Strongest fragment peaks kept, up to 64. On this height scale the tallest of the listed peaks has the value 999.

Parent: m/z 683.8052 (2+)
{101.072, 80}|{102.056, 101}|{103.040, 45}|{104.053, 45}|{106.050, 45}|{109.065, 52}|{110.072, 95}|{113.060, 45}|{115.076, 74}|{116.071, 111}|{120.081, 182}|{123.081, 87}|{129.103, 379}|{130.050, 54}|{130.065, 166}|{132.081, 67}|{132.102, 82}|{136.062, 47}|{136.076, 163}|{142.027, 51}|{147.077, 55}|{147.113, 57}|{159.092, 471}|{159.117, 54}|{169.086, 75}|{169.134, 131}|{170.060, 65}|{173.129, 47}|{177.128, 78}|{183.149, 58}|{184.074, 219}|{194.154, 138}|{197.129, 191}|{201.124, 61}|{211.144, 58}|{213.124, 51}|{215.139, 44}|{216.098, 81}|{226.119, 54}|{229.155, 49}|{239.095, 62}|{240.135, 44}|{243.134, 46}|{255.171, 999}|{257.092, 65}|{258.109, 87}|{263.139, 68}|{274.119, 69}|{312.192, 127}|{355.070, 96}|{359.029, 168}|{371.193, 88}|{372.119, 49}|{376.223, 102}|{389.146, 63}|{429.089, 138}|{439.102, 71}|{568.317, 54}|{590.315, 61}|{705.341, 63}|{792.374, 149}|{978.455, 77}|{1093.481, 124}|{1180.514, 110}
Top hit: WSDWSDSDQIK (99%)
Modifications: none
Molecular formula: C60H83N15O22
Calculated monoisotopic mass: 1365.5837 Da
Mass error: +8.9 ppm
Cleavages seen: 7 of 10
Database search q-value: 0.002
Protein match: Protachykinin-1 (Tac1, P41539)
Protein positions: 31-41
Identified fragments:
| m/z | ion |
|---|---|
| 147.11 | y1+ |
| 590.32 | y5+ |
| 705.34 | y6+ |
| 792.37 | y7+ |
| 978.46 | y8+ |
| 1093.48 | y9+ |
| 1180.51 | y10+ |
| 274.12 | b2+ |
| 389.15 | b3+ |
| 129.10 | y1-H2O+ |
| 101.07 | imm(Q) |
| 159.09 | imm(W) |

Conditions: Taxonomy: Mus musculus. Conditions of this sample: material: brain; strain: C57BL/KS; genotype: Lepr db/+; health: lean control; time: age 15 weeks. The peptides were analyzed without enzymatic digestion. The experiment used HCD for fragmentation.